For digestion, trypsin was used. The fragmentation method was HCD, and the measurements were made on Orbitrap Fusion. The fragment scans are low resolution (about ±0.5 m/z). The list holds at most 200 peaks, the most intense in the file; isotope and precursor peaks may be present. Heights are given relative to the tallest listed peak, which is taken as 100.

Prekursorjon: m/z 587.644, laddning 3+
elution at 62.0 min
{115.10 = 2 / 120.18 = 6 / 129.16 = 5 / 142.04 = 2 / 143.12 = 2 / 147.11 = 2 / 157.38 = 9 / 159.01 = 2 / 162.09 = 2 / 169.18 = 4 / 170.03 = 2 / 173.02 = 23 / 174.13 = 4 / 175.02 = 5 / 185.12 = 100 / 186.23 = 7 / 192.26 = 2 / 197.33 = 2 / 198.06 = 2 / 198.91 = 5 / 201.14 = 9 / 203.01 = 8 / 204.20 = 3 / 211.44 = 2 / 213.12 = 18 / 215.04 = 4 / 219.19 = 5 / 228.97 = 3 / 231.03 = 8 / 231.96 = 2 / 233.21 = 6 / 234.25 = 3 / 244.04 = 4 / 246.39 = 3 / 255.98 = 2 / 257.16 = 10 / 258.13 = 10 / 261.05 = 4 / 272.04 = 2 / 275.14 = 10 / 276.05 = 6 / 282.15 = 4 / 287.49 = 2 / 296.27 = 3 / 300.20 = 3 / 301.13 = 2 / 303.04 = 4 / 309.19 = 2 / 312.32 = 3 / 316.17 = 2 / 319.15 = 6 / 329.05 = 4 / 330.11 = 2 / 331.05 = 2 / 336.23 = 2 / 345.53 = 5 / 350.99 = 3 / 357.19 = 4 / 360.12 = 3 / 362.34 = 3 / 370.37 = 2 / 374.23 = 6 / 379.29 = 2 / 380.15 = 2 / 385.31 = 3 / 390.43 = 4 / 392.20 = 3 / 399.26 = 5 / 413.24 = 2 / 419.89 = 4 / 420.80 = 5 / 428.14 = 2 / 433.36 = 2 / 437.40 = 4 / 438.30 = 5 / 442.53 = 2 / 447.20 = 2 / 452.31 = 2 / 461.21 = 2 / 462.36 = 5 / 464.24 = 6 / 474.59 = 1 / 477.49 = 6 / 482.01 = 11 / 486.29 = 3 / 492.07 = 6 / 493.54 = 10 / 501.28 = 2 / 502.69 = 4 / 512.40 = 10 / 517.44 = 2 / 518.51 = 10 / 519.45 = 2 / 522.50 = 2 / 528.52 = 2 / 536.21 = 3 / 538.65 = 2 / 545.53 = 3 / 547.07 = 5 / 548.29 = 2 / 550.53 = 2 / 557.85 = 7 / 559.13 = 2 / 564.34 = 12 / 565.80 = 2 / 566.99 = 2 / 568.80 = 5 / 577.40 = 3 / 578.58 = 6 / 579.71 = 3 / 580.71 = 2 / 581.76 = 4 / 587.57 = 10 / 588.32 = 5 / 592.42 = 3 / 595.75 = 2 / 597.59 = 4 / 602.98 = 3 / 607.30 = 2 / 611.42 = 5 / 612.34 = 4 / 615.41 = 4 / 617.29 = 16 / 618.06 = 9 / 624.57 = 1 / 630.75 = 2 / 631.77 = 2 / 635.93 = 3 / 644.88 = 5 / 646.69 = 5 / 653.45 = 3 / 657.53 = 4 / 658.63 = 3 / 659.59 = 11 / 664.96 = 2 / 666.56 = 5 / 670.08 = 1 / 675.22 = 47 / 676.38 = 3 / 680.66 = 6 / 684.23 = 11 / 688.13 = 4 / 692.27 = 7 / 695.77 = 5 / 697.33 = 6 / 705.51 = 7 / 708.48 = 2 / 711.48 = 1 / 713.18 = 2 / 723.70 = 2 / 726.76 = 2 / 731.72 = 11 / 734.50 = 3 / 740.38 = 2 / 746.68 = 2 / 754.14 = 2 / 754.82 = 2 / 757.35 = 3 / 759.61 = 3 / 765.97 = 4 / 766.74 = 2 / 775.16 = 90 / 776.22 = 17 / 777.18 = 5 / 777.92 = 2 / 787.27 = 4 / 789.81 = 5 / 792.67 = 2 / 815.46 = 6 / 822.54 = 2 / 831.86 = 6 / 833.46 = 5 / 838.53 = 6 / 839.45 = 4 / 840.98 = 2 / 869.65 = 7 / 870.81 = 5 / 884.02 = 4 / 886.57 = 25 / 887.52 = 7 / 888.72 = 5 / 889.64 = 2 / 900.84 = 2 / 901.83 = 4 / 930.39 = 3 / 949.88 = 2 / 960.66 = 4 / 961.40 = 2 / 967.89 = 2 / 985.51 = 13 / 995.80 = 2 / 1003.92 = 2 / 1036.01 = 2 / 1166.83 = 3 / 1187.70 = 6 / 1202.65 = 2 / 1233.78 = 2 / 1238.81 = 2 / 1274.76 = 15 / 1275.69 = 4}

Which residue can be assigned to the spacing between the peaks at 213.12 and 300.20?
A residue mass of 87.03, that of serine (S), matches the observed gap of 87.08.

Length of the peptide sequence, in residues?
A total of 15 residues.

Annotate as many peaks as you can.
{"275.14": "y2 +QK", "518.51": "y4 +QD", "886.57": "y7 +PRD", "985.51": "y8 +V", "493.54": "y8++", "617.29": "y10++ +TF", "675.22": "y11++ +D", "731.72": "y12++ +I", "775.16": "y13++ +S", "213.12": "b2 +VI", "300.20": "b3 +S", "257.16": "y2-H2O", "185.12": "a2", "519.45": "y4 isotope", "887.52": "y7 isotope"}

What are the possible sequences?
VISIDTFVPRDQDQK
Probability correct: 0.99
Alternative assignments: -

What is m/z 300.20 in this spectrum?
mz=300.20; ion=b3; description=the first 3 residues (VIS), charge 1+

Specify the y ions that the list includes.
y2, y4, y7, y8, y10, y11, y12 and y13.

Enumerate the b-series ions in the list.
b2 and b3.

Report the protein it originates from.
Hopanoid biosynthesis-associated RND transporter HpnN (BK022_15480, A0A1S1P2Q0), residues 529 to 543; the same sequence is also encoded elsewhere (other genes: 1).